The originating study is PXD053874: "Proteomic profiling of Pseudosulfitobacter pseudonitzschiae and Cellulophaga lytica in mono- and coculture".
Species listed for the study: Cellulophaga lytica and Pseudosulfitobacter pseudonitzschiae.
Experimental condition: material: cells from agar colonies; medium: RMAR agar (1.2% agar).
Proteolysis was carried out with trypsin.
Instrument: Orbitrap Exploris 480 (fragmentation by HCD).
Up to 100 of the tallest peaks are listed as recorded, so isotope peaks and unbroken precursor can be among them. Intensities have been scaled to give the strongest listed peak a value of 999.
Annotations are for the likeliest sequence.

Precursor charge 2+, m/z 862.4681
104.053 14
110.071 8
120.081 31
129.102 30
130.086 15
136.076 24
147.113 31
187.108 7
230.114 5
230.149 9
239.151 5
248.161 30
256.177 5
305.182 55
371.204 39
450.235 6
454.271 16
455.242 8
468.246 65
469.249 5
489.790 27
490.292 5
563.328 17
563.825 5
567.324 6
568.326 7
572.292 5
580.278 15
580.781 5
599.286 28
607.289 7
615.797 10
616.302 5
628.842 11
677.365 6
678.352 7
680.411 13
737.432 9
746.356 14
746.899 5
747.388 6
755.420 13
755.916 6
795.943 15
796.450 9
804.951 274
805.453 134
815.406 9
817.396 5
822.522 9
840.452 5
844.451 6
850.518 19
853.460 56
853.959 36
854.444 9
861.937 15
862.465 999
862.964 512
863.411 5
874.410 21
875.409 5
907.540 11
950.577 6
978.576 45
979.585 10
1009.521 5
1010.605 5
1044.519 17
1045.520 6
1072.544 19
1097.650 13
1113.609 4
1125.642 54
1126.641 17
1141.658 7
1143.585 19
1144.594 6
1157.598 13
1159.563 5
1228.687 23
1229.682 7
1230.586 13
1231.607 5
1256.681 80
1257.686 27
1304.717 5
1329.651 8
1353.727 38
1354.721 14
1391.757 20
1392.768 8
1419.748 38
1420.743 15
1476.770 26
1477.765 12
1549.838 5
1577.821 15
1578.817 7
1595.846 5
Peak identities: 147.113 y1 | 248.161 y2 | 305.182 y3 | 468.246 y4 | 599.286 y5 | 746.356 y6 | 817.396 y7 | 874.410 y8 | 1044.519 y10 | 1157.598 y11 | 1353.727 y13 | 677.365 y13 2+ | 755.420 y14 2+ | 804.951 y15 2+ | 371.204 b3 | 567.324 b5 | 680.411 b6 | 737.432 b7 | 850.518 b8 | 907.540 b9 | 454.271 b9 2+ | 978.576 b10 | 489.790 b10 2+ | 1125.642 b11 | 563.328 b11 2+ | 1256.681 b12 | 628.842 b12 2+ | 1419.748 b13 | 1476.770 b14 | 1577.821 b15 | 129.102 y1-H2O | 130.086 y1-NH3 | 230.149 y2-H2O | 450.235 y4-H2O | 746.899 y14-NH3 2+ | 795.943 y15-H2O 2+ | 187.108 a2 | 822.522 a8 | 950.577 a10 | 1097.650 a11 | 1228.687 a12 | 1391.757 a13 | 853.460 parent-H2O 2+ | 862.465 parent 2+ | 256.177 internal VR | 104.053 imm M | 120.081 imm F | 136.076 imm Y | 469.249 y4 M+1 | 490.292 b10 2+ M+1 | 563.825 b11 2+ M+1 | 755.916 y14 2+ M+1 | 796.450 y15-H2O 2+ M+1 | 805.453 y15 2+ M+1 | 853.959 parent-H2O 2+ M+1 | 862.964 parent 2+ M+1 | 875.409 y8 M+1 | 979.585 b10 M+1 | 1045.520 y10 M+1 | 1126.641 b11 M+1 | 1229.682 a12 M+1 | 1257.686 b12 M+1 | 1354.721 y13 M+1 | 1392.768 a13 M+1 | 1420.743 b13 M+1 | 1477.765 b14 M+1 | 1578.817 b15 M+1
Interpretation: DVRPVLGIGAFMYGTK, probability 0.99
Chemical formula: C79H126N20O21S | Theoretical neutral mass: 1722.9127 Da | Matched intensity: 93% | Bonds covered: 14 of 15 | Protein match: Putative membrane protein (Celly_3259, F0RF60) | Species: Cellulophaga lytica | Measured neutral mass: 1722.922 Da
Another precursor seems to contribute: GFLHLYNGQEAVLAGSLHAMDLTK, 3+, precursor 862.45. Ions: 455.242 b4 | 568.326 b5 | 678.352 y6 | 815.406 y7 | 1072.544 y10 | 1143.585 y11 | 1230.586 b11 | 1329.651 b12